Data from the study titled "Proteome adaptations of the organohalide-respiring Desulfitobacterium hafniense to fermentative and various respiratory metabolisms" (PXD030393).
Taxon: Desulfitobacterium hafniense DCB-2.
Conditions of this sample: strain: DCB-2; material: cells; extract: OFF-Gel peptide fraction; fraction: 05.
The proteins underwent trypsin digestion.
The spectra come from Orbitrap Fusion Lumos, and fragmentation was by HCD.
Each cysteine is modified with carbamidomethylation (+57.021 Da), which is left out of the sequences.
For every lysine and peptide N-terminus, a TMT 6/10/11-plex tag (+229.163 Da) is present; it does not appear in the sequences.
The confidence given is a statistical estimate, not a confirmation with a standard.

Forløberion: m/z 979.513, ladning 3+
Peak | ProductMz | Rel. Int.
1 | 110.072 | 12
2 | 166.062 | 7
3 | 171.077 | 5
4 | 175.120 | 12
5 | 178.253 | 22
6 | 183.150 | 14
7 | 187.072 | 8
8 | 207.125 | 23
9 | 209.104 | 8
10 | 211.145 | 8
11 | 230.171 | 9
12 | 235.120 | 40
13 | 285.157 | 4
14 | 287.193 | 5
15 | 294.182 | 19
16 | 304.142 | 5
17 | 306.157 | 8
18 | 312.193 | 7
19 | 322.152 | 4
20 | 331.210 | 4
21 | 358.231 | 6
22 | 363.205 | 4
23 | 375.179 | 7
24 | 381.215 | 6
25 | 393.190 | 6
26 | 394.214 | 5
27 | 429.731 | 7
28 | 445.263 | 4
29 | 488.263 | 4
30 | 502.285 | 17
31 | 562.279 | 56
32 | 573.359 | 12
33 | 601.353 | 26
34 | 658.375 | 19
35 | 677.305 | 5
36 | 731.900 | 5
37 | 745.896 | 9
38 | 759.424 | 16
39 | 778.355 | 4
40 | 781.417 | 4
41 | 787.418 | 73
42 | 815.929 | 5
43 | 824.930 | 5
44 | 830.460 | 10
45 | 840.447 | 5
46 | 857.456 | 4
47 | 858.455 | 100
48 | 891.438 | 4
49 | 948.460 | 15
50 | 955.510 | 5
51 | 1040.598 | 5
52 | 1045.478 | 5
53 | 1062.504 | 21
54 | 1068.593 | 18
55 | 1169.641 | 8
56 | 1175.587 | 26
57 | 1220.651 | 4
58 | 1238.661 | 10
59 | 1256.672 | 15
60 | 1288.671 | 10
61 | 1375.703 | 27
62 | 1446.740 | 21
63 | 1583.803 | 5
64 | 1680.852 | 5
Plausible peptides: {"GASGVGEAPLTSPHASIINGITDACGVR": "99%"}
Chemical formula: C121[13C]4H207N36[15N]O42S
Intensity explained: 91%
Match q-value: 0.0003
Organism: Desulfitobacterium hafniense
Measured neutral mass: 2935.517 Da
Cleavage: one end was not made by the enzyme
Order not shown by the fragments: A24-C25, G26-V27
Fragment assignments: 175.12 is y1, 331.21 is y3, 562.28 is y5, 677.31 is y6, 778.36 is y7, 891.44 is y8, 948.46 is y9, 1062.50 is y10, 1175.59 is y11, 1288.67 is y12, 1375.70 is y13, 1446.74 is y14, 1583.80 is y15, 1680.85 is y16, 287.19 is b1, 358.23 is b2, 445.26 is b3, 502.29 is b4, 601.35 is b5, 658.38 is b6, 787.42 is b7, 858.46 is b8, 955.51 is b9, 1068.59 is b10, 1169.64 is b11, 1256.67 is b12, 745.90 is b14++, 781.42 is b15++, 824.93 is b16++, 1045.48 is y10-NH3, 840.45 is b8-H2O, 1238.66 is b12-H2O, 815.93 is b16-H2O++, 573.36 is a5, 759.42 is a7, 830.46 is a8, 1040.60 is a10, 183.15 is int(PL-CO), 187.07 is int(GE), 207.13 is int(PH-CO), 209.10 is int(HA), 211.15 is int(PL), 235.12 is int(PH), 285.16 is int(ING), 294.18 is int(PLT-H2O), 304.14 is int(SPH-H2O), 306.16 is int(PHA), 312.19 is int(PLT), 322.15 is int(SPH), 393.19 is int(SPHA), 110.07 is imm H, 230.17 is whole tag